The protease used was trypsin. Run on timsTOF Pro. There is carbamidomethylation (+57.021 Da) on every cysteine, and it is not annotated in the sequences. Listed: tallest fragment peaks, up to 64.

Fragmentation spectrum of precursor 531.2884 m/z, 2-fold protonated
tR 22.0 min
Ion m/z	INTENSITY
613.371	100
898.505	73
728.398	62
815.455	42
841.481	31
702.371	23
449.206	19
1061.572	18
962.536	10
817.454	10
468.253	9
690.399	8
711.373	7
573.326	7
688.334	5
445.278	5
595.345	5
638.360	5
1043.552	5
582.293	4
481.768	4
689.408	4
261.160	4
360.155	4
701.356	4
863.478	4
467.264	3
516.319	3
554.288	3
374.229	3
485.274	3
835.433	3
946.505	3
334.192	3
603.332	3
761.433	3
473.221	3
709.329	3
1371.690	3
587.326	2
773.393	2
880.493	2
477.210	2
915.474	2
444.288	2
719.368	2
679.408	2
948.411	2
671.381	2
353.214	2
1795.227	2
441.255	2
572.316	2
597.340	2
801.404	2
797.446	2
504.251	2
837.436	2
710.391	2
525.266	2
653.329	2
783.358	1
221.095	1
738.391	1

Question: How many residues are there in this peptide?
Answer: A total of 10 residues.

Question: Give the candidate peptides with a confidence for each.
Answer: YGLDPAALNK [99%]

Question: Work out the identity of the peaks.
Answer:
* 613.371 = y6
* 898.505 = y9
* 728.398 = y7
* 841.481 = y8
* 449.206 = b4
* 1061.572 = precursor
* 711.373 = y7-NH3
* 688.334 = b7
* 445.278 = y4
* 261.160 = y2
* 467.264 = int PAALN
* 516.319 = y5
* 880.493 = y9-H2O
* 915.474 = b9
* 801.404 = b8
* 710.391 = y7-H2O
* 221.095 = b2